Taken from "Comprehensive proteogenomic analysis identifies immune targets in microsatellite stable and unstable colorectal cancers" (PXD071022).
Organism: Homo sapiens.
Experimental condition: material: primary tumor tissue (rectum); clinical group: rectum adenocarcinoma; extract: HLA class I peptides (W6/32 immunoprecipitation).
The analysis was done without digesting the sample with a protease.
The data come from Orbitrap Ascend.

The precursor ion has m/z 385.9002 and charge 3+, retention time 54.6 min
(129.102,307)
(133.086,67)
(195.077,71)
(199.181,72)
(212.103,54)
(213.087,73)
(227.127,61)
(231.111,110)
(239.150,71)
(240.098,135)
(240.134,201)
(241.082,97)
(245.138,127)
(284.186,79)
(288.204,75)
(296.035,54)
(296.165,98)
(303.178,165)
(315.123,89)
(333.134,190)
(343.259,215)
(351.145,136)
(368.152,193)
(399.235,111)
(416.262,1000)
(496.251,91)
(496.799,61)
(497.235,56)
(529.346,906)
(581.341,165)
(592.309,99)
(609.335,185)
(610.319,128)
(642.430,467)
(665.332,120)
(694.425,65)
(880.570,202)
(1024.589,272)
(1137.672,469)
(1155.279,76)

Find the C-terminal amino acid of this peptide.
L/I, that is, leucine or isoleucine.

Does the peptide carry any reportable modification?
No, none to report.

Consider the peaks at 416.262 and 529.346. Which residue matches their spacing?
A residue mass of 113.084, that of leucine or isoleucine (L/I), matches the observed gap of 113.084.

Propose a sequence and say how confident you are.
QEQKLLQRL
Certainty: 99%
Runners-up: none found

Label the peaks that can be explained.
240.098 (b2-H2O); 241.082 (b2-NH3); 288.204 (y2); 368.152 (b3-H2O); 399.235 (y3-NH3); 416.262 (y3); 496.251 (b4-H2O); 497.235 (b4-NH3); 529.346 (y4); 609.335 (b5-H2O); 610.319 (b5-NH3); 642.430 (y5); 1024.589 (b8)